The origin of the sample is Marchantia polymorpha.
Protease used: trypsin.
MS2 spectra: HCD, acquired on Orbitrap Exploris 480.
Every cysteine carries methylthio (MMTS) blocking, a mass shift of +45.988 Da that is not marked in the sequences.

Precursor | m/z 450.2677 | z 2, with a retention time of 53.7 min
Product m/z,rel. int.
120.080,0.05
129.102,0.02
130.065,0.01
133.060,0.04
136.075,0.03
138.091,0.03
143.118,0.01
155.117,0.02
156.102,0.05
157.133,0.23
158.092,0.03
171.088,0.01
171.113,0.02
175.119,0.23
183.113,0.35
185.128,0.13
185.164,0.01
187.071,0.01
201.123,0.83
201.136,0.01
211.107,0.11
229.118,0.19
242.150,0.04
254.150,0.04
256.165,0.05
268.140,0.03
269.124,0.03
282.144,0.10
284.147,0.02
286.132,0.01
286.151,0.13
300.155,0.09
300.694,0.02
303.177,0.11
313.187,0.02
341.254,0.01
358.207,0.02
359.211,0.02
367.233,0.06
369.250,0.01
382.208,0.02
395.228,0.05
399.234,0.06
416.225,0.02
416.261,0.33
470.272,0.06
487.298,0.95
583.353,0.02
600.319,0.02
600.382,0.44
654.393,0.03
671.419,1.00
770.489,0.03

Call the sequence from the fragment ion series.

The 2+ precursor ion, m/z 450.2677, has neutral mass 898.521 Da.

y ions in order from the C-terminus, measured from water plus a proton (19.018):
y1 175.119: +156.101 = R
y2 303.177: +128.058 = Q
y3 416.261: +113.084 = L/I
y4 487.298: +71.037 = A
y5 600.382: +113.084 = L/I
y6 671.419: +71.037 = A
y7 770.489: +99.070 = V
What remains between the final y ion and the whole peptide (MH+)? 129.04 = E

We read the b series from the N-terminus, starting from a proton (1.007):
b2 229.118: +228.111 = a mass that would fit D + L/I, or E + V, or M + P
b3 300.155: +71.037 = A

The spectrum is assigned to EVALALQR, calculated mass 898.524 Da. The ladders do not distinguish L from I.

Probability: 0.99
What each peak is: 671.42 is y6; 487.30 is y4; 201.12 is a2; 600.38 is y5; 416.26 is y3; 157.13 is int. AL-28; 175.12 is y1; 229.12 is b2; 185.13 is int. AL; 286.15 is y2-17; 303.18 is y2; 211.11 is b2-18; 282.14 is b3-18; 300.16 is b3; 399.23 is y3-17; 470.27 is y4-17; 256.17 is int. ALA; 395.23 is b4-18; 242.15 is int. LQ; 770.49 is y7; 654.39 is y6-17; 158.09 is y1-17; 300.69 is y5^2; 313.19 is int. ALQ; 171.11 is int. VA; 583.35 is y5-17; 369.25 is int. ALAL; 143.12 is int. VA-28